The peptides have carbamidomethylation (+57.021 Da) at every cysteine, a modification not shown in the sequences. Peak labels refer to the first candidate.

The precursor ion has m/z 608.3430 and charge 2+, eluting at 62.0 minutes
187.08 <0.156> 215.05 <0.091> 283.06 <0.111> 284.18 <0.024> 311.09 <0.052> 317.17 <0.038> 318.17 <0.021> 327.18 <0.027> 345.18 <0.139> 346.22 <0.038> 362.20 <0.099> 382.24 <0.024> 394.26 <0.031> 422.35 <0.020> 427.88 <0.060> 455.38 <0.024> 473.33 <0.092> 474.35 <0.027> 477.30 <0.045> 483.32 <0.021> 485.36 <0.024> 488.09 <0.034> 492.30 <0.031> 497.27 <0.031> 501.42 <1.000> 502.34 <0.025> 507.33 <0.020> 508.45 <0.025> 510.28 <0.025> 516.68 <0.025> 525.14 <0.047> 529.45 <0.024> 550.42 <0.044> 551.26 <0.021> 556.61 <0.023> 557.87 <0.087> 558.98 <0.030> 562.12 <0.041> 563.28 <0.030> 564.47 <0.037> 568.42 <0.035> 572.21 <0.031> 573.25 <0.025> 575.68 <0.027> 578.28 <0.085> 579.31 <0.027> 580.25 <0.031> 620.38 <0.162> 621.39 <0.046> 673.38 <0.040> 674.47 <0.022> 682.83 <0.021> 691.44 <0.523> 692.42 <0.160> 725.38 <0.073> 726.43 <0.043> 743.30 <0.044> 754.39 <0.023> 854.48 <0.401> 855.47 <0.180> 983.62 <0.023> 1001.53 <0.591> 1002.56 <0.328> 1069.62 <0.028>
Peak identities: y3 = 345.18 | y4 = 473.33 | y5 = 620.38 | y6 = 691.44 | y7 = 854.48 | y8 = 1001.53 | y8++ = 501.42 | y9++ = 557.87 | b2 = 215.05 | b3 = 362.20 | b6 = 743.30 | b9 = 1069.62 | y3-H2O = 327.18 | y4-H2O = 455.38 | y6-H2O = 673.38 | y8-H2O = 983.62 | b4-H2O = 507.33 | b5-H2O = 578.28 | b6-H2O = 725.38 | a2 = 187.08 | a4 = 497.27 | y4 M+1 = 474.35 | b5-H2O M+1 = 579.31 | y5 M+1 = 621.39 | y6 M+1 = 692.42 | b6-H2O M+1 = 726.43 | y7 M+1 = 855.47 | y8 M+1 = 1002.56
Ranked matches:
- TIFYAFKPTK, 0.99
PTMs: none
Monoisotopic mass: 1214.6699 Da
Protein: Lppt protein (mhp384, Q600S0)
Protein's organism: Mesomycoplasma hyopneumoniae
Order taken from the database: P8-T9

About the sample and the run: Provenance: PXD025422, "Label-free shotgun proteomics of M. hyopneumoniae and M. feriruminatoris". The study's record names Mesomycoplasma hyopneumoniae 232 and Mycoplasma feriruminatoris. Experimental condition: strain: 232; material: cells; medium: Hayflick medium without glucose with 0.5% sodium pyruvate; time: 48 h growth. The digesting enzyme was trypsin. Instrument used: LTQ Orbitrap Velos. Fragmentation used: CID. MS2 resolution: low (0.5 m/z tolerance).